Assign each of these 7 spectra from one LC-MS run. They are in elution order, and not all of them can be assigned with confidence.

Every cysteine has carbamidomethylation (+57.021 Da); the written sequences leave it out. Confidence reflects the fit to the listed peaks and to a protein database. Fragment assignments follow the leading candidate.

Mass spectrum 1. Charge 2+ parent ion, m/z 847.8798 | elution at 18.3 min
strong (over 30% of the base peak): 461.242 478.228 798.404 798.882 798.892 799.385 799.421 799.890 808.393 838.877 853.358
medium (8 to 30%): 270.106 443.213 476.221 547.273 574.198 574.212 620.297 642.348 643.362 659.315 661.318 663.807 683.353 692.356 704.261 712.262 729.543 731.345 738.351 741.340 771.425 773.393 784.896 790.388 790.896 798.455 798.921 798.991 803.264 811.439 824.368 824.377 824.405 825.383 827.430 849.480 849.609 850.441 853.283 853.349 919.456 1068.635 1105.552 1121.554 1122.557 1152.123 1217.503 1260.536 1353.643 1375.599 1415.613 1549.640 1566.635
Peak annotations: y(4)-NH3+ 443.213, PTVY internal 461.242, b(4)-H3PO4+ 476.221, TVYN internal 478.228, y(5)+ 547.273, b(4)+ 574.198, y(6)+ 661.318, b(7)-H3PO4+ 773.393, parent-H3PO4++ 798.882, y(7)+ 824.377, y(7)+ 13C 825.383, parent-H2O++ 838.877, b(7)-H2O+ 853.358, y(10)+ 1121.554, b(10)-H2O+ 1217.503, y(12)+ 1375.599, b(12)-H2O+ 1415.613
Suggested sequence: YRSS(ph)PTVYNSPTDK, moderate or YRS(ph)SPTVYNSPTDK, very weak
The doubt is over which residue is modified.

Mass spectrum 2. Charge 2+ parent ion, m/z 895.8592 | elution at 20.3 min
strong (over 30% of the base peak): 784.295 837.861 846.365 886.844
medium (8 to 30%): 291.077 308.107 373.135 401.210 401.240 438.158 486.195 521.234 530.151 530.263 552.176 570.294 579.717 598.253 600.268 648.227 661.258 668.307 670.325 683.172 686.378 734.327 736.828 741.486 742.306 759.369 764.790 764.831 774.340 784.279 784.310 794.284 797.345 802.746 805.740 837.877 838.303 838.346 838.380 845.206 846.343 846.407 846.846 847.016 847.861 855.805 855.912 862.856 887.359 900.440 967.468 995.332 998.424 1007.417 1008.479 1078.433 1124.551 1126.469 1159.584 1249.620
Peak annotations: b(2)+ 308.107, y(3)+ 401.210, QDNQ internal 486.195, y(4)+ 530.263, y(12)++ 742.306, y(6)+ 784.295, parent-H2O++ 886.844, parent-NH3++ 887.359, y(8)-H3PO4+ 900.440, y(8)+ 998.424, b(8)+ 1007.417, y(9)+ 1126.469
Suggested sequence: FCQDNQTISS(ph)EPER, weak or FCQDNQTIS(ph)SEPER, very weak
The doubt is over which residue is modified.

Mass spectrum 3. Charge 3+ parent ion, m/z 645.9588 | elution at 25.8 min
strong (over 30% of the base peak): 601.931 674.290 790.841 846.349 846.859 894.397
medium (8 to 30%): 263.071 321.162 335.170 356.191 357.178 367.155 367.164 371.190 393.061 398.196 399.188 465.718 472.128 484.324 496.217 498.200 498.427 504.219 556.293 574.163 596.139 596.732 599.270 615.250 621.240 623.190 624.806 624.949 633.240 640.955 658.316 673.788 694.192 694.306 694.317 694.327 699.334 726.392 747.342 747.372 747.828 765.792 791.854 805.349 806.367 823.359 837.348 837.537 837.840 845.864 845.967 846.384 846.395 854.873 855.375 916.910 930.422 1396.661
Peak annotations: b(3)+ 356.191, y(7)++ 465.718, y(4)+ 599.270, y(11)-H3PO4++ 624.806, y(11)++ 673.788, y(13)++ 790.841, y(14)-H2O++ 845.864, y(14)-NH3++ 846.349, y(14)++ 854.873, y(14)++ 13C 855.375, y(7)+ 930.422
Suggested sequence: NLQSFGTEEPAYS(ph)TRR, very weak or NLQSFGTEEPAY(ph)STRR, very weak or NLQSFGTEEPAYST(ph)RR, very weak
The doubt is over which residue is modified.

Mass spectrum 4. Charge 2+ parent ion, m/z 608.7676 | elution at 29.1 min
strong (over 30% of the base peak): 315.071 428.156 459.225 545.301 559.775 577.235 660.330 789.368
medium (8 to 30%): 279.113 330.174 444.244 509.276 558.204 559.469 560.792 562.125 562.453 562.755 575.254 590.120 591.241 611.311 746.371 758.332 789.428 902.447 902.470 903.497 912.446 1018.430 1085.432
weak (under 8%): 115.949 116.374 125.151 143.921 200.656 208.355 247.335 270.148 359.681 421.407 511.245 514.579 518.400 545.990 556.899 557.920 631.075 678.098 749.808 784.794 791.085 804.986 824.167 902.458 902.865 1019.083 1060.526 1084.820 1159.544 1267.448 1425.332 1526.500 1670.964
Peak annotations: b(2)+ 315.071, b(3)-H3PO4+ 330.174, b(3)+ 428.156, b(4)-H3PO4+ 459.225, y(5)+ 545.301, parent-H3PO4++ 559.775, y(6)+ 660.330, y(7)+ 789.368, y(8)+ 902.458
Suggested sequence: S(ph)FLEDTTPAR, strong
Molecular formula: C49H78N13O21P | Precursor error: +2.8 ppm | Intensity explained: 42%

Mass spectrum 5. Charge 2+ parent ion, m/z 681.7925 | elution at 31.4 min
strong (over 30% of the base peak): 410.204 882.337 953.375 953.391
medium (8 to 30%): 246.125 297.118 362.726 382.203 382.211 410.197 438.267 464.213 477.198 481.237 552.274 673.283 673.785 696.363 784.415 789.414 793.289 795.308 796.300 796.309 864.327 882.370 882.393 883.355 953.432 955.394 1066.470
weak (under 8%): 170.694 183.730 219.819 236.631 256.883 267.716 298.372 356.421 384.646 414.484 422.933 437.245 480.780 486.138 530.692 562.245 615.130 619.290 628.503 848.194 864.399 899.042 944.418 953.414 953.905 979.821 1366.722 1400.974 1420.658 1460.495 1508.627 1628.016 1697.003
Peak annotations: b(3)+ 297.118, a(4)+ 382.211, b(4)+ 410.204, y(3)+ 437.245, b(5)-NH3+ 464.213, y(7)++ 477.198, b(5)+ 481.237, y(4)+ 552.274, y(9)++ 562.245, parent-NH3++ 673.283, parent-NH3++ 13C 673.785, b(7)-H2O+ 793.289, y(5)+ 795.308, y(6)-H2O+ 864.327, y(6)+ 882.337, y(7)+ 953.375, y(8)+ 1066.470
Suggested sequence: (pyro)-QQGLASY(ph)DYVR, very strong
Molecular formula: C57H84N15O22P | Precursor error: +3.8 ppm | Intensity explained: 53%

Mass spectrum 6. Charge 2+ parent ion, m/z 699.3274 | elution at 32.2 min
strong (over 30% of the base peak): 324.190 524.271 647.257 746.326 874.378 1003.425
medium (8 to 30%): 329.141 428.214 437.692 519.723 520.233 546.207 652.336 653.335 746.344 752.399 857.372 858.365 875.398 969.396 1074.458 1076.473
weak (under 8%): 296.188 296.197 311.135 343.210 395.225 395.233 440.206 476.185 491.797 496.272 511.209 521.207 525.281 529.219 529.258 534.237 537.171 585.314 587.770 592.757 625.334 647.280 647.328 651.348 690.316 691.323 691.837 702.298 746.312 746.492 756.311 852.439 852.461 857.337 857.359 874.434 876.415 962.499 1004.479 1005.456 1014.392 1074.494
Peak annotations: a(3)+ 296.197, b(3)+ 324.190, b(4)+ 395.233, VAEQ internal 428.214, y(6)++ 437.692, b(5)+ 524.271, y(8)-NH3++ 529.219, y(3)+ 546.207, y(4)+ 647.257, b(6)+ 652.336, parent-H2O++ 690.316, y(5)+ 746.326, b(8)+ 852.439, y(6)-NH3+ 857.359, y(6)+ 874.378, y(7)+ 1003.425, y(8)+ 1074.458
Suggested sequence: (pyro)-QLVAEQVTY(ph)QR, very strong
Molecular formula: C58H93N16O22P | Precursor error: +1.0 ppm | Intensity explained: 57%

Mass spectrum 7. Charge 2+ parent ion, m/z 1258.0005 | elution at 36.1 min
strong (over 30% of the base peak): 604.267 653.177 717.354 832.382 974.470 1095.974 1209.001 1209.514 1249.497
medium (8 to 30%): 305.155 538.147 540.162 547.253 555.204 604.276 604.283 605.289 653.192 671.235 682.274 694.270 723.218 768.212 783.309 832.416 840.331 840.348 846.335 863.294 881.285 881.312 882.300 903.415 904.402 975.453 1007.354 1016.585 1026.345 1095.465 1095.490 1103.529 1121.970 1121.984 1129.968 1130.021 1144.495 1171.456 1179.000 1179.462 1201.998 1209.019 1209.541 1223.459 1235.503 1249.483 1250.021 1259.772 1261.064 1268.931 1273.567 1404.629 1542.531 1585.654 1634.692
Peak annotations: b(5)+ 538.147, y(4)+ 547.253, b(6)-H3PO4+ 555.204, y(5)+ 604.267, b(6)+ 653.177, y(6)+ 717.354, b(7)+ 768.212, b(8)-H3PO4+ 783.309, y(7)+ 832.382, b(9)-H3PO4+ 840.331, b(8)-H2O+ 863.294, b(8)+ 881.285, y(8)+ 903.415, y(9)+ 974.470, b(10)-H2O+ 1007.354, y(20)++ 1095.465, y(20)++ 13C 1095.974, y(21)-H3PO4++ 1129.968, parent-H3PO4++ 1209.001, parent-H3PO4++ 13C 1209.514, parent-NH3++ 1249.483, b(16)-H3PO4+ 1585.654, y(15)+ 1634.692
Suggested sequence: SAS(ph)PDDDLGSSNWEAADLGNEER, moderate or S(ph)ASPDDDLGSSNWEAADLGNEER, very weak
The doubt is over which residue is modified.

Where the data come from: The sample under study is from Homo sapiens. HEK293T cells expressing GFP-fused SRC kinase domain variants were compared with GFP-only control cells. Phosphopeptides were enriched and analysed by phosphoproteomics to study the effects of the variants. Experimental condition: strain: HEK293T; material: cell lysate; extract: TiO2 phosphopeptide enrichment. Proteolysis: trypsin.